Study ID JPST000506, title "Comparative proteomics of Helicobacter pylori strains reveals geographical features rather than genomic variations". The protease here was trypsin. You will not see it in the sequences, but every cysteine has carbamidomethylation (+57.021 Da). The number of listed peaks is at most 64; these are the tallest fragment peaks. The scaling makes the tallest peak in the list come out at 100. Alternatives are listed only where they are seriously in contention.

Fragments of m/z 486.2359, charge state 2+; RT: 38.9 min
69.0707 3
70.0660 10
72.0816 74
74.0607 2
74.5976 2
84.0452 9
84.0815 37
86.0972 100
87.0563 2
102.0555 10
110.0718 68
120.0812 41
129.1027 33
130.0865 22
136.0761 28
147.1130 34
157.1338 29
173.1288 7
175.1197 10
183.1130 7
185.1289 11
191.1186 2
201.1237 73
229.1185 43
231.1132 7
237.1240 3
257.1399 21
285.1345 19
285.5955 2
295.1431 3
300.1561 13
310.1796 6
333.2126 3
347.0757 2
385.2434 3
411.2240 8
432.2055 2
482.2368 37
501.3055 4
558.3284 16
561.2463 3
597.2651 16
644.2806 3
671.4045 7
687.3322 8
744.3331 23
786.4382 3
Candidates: {"HFFETYK": "99%"}
Formula: C48H62N10O12
Calculated mass: 970.4549 Da
Cleavages seen: 5 of 6
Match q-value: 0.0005
Residues the ladder does not order: H1-F2
Fragment annotation:
m/z 74.0607: immonium T
m/z 84.0452: immonium E-H2O
m/z 84.0815: immonium K-NH3
m/z 102.0555: immonium E
m/z 110.0718: immonium H
m/z 120.0812: immonium F
m/z 129.1027: y1-H2O+
m/z 130.0865: y1-NH3+
m/z 136.0761: immonium Y
m/z 147.1130: y1+
m/z 257.1399: a2+
m/z 285.1345: b2+
m/z 310.1796: y2+
m/z 411.2240: y3+
m/z 432.2055: b3+
m/z 561.2463: b4+
m/z 644.2806: b5-H2O+
m/z 687.3322: y5+
Apparently also in the isolation window: IADIGPASVK (2+, m/z 485.78): b2+ 185.1289, b3+ 300.1561, y3+ 333.2126, y5+ 501.3055, y6+ 558.3284, y8+ 786.4382